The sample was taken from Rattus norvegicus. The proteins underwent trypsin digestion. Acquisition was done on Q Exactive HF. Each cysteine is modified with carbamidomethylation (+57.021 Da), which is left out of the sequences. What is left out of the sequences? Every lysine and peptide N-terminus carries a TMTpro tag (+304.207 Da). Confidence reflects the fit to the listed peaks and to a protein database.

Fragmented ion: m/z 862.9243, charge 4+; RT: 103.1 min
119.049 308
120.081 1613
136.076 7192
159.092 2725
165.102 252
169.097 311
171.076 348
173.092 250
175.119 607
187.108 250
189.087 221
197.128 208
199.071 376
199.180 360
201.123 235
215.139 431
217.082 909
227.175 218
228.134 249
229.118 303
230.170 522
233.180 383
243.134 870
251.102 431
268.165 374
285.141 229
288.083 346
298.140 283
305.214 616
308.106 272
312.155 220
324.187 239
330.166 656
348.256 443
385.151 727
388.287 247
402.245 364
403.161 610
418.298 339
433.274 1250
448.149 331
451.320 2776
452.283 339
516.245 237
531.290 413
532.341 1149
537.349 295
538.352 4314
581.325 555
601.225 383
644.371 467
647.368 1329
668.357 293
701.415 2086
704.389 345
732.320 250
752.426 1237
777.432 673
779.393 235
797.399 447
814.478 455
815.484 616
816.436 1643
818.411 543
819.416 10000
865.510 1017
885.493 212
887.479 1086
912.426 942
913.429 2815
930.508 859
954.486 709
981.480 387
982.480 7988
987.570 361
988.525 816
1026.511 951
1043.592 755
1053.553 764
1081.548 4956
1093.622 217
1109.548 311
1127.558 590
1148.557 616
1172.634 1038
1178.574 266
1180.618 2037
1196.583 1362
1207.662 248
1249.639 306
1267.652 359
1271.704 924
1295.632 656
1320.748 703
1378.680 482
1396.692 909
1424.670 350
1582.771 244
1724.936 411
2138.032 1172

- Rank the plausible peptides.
  QVDGDYVVSEWSEIIEFCTADYSK (0.99)

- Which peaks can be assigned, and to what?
  451.32 = y1 | 538.35 = y2 | 701.42 = y3 | 816.44 = y4 | 887.48 = y5 | 988.53 = y6 | 1148.56 = y7 | 1295.63 = y8 | 1424.67 = y9 | 433.27 = b1 | 532.34 = b2 | 647.37 = b3 | 704.39 = b4 | 819.42 = b5 | 982.48 = b6 | 1081.55 = b7 | 1180.62 = b8 | 1267.65 = b9 | 1396.69 = b10 | 1582.77 = b11 | 1249.64 = b9-18 | 1378.68 = b10-18 | 954.49 = a6 | 1053.55 = a7 | 169.10 = internal VS-18 | 173.09 = internal TA | 187.11 = internal VS | 189.09 = internal SE-28 | 199.07 = internal SE-18 | 199.18 = internal II-28 | 215.14 = internal EI-28 | 217.08 = internal SE | 227.18 = internal II | 243.13 = internal EI | 251.10 = internal YS | 288.08 = internal DGD | 308.11 = internal FC | 312.16 = internal SEI-18 | 330.17 = internal SEI | 385.15 = internal SEW-18 | 403.16 = internal SEW | 448.15 = internal CTAD | 516.25 = internal WSEI | 120.08 = imm. F | 136.08 = imm. Y | 159.09 = imm. W | 305.21 = whole tag
Likely also present: FESEDLTSVVELDGLLEINR (3+, m/z 861.46): 175.12 = y1 | 402.25 = y3 | 531.29 = y4 | 581.33 = b2 | 644.37 = y5 | 668.36 = b3 | 797.40 = b4 | 814.48 = y7 | 912.43 = b5